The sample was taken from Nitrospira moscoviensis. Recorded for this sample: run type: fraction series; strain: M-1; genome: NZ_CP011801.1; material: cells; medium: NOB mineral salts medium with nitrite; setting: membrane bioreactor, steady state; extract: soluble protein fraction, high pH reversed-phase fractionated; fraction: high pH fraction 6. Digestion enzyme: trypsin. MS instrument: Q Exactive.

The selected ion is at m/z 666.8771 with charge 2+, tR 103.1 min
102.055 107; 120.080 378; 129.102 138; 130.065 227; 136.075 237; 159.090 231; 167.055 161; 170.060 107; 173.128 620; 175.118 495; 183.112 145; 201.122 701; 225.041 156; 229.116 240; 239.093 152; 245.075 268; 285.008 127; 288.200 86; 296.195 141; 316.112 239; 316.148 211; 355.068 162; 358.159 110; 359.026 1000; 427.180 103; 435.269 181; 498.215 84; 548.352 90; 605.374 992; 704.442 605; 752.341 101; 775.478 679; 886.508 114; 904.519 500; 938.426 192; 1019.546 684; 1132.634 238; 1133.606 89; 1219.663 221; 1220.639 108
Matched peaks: y1 +R = 175.118 | y2 +L = 288.200 | y3 +F = 435.269 | y4 +L = 548.352 | y5 +G = 605.374 | y6 +V = 704.442 | y7 +A = 775.478 | y8 +E = 904.519 | y9 +D = 1019.546 | y10 +L = 1132.634 | y11 +S = 1219.663 | b2 +LS = 201.122 | y8-H2O = 886.508 | b2-H2O = 183.112 | b3-H2O = 296.195 | a2 = 173.128 | internal LD = 229.116 | internal DE = 245.075 | internal DEA = 316.112 | internal SLD = 316.148 | internal LDE = 358.159 | imm. E = 102.055 | imm. F = 120.080
Plausible peptides:
1. LSLDEAVGLFLR (99%)
PTMs: none | Molecular formula: C61H101N15O18 | Theoretical neutral mass: 1331.7449 Da | Error: -3.9 ppm | Share of listed intensity explained: 70% | Backbone bonds with an ion: 11 of 11 | Neutral mass: 1331.740 Da | Stretches of unproven order: none